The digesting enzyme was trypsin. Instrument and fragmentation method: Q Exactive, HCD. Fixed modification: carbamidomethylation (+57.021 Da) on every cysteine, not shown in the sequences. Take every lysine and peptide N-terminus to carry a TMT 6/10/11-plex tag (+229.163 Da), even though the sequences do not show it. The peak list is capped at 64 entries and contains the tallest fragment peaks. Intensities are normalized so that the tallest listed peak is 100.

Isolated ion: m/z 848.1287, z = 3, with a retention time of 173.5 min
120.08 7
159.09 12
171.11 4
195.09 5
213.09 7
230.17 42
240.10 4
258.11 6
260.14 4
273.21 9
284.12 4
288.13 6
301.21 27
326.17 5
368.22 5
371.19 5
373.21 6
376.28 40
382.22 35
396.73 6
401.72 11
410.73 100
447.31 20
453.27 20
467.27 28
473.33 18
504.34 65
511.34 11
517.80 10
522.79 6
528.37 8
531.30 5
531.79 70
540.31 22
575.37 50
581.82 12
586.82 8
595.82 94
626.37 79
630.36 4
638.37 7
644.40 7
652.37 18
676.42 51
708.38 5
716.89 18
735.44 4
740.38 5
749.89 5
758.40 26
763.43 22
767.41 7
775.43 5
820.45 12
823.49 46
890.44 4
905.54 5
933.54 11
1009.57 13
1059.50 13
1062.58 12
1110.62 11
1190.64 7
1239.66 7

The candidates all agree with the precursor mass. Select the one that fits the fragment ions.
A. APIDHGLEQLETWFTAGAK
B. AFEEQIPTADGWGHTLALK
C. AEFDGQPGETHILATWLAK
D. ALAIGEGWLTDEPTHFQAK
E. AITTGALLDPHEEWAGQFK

A, namely APIDHGLEQLETWFTAGAK. The number of matched b and y ions is 25 for A, 2 for B, 3 for C, 5 for D and 2 for E.

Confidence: 0.99
Ions assigned:
120.08: immonium F
159.09: immonium W
171.11: internal GL
195.09: internal HG
230.17: whole tag
240.10: internal EQ-H2O
258.11: internal EQ
260.14: internal TW-CO
273.21: a1
288.13: internal TW
301.21: b1
326.17: internal PID
371.19: internal LEQ
373.21: b5-H2O 2+
376.28: y1
382.22: b5 2+
401.72: b6-H2O 2+
410.73: b6 2+
447.31: y2
467.27: b7 2+
504.34: y3
511.34: b3
522.79: b8-H2O 2+
531.79: b8 2+
575.37: y4
586.82: b9-H2O 2+
595.82: b9 2+
626.37: b4
652.37: b10 2+
676.42: y5
708.38: b11-NH3 2+
716.89: b11 2+
735.44: a5
758.40: b12-H2O 2+
763.43: b5
767.41: b12 2+
820.45: b6
823.49: y6
905.54: a7
933.54: b7
1009.57: y7
1062.58: b8
1110.62: y8
1190.64: b9
1239.66: y9